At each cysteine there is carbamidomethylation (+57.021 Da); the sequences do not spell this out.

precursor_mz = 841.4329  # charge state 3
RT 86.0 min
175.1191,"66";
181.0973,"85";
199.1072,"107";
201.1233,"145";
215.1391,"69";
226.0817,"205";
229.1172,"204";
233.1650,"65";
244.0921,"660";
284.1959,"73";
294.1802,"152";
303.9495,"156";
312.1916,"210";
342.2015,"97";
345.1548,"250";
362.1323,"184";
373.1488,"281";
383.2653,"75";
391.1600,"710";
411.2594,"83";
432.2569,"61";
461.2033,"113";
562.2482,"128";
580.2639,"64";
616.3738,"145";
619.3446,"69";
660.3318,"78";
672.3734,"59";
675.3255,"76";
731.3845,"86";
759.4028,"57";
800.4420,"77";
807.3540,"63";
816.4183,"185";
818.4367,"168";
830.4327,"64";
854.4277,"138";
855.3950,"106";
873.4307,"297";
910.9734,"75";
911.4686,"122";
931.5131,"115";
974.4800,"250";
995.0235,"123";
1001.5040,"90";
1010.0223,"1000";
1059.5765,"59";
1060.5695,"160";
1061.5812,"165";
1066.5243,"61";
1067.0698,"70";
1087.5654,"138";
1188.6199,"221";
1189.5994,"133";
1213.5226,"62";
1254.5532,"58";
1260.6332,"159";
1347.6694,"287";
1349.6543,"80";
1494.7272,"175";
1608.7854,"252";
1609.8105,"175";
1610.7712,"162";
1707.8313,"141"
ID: ENFIPTIVNFSAEEISDAIREK (prob. 0.99)
Mods: none
Theoretical neutral mass: 2521.2700 Da
Precursor mass error: +2.7 ppm
Matched intensity: 62%
Bonds covered: 15 of 21
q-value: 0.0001
Protein match: Cytoplasmic dynein 1 heavy chain 1 (Dync1h1, Q9JHU4)
Species: Mus musculus
Stretches of unproven order: E1-N2, P5-T6, S16-D17, A18-I19, R20-K22
Annotation:
432.2569 y3
616.3738 y5
818.4367 y7
931.5131 y8
1060.5695 y9
1189.5994 y10
1260.6332 y11
1347.6694 y12
1494.7272 y13
1608.7854 y14
1707.8313 y15
854.4277 y15^2
910.9734 y16^2
1010.0223 y18^2
244.0921 b2
391.1600 b3
1001.5040 y18-NH3^2
1188.6199 y21-NH3^2
226.0817 b2-H2O
373.1488 b3-H2O
181.0973 internal PT-H2O
199.1072 internal PT
201.1233 internal IS
215.1391 internal TI
294.1802 internal IPT-H2O
312.1916 internal IPT
411.2594 internal PTIV
672.3734 internal PTIVNF
911.4686 y16^2+i
1061.5812 y9+i

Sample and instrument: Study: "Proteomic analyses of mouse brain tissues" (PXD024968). The analysed material came from Mus musculus. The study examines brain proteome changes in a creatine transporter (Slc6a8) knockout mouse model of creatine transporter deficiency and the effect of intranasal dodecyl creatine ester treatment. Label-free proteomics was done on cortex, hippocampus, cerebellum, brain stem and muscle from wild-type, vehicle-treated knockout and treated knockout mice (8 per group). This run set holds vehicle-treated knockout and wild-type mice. Digestion protease: trypsin. Acquisition details: instrument Q Exactive HF, fragmentation HCD.